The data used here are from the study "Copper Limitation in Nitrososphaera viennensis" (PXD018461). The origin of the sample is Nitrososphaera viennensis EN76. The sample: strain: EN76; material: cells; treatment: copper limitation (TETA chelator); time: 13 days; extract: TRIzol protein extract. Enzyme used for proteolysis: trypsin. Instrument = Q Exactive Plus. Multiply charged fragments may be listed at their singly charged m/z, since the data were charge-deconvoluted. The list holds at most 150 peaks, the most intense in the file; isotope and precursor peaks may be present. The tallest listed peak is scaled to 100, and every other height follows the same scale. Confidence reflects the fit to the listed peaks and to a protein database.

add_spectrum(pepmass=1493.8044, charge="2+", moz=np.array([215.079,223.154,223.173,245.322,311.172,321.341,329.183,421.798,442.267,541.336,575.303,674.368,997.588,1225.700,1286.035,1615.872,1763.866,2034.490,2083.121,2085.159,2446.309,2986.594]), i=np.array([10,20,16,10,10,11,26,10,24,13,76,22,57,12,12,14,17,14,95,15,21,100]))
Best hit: LSQLVTDFPEIKEFDINPLLVLEEGK
Probability correct: 0.90
Modified residues: none
Calculated mass: 2985.5951 Da
Mass error: -0.3 ppm
Bonds covered: 8 of 25
Organism: Nitrososphaera viennensis
Order not shown by the fragments: L1-Q3, T6-F8, P9-K12, E13-N17, P18-L20, L22-K26
Assignments: 311.172 [b3-H2O]; 329.183 [b3]; 442.267 [b4]; 541.336 [b5]; 575.303 [y5]; 674.368 [y6]; 997.588 [y9]; 1615.872 [y14]; 2083.121 [y18]; 2446.309 [y21]; 2986.594 [p]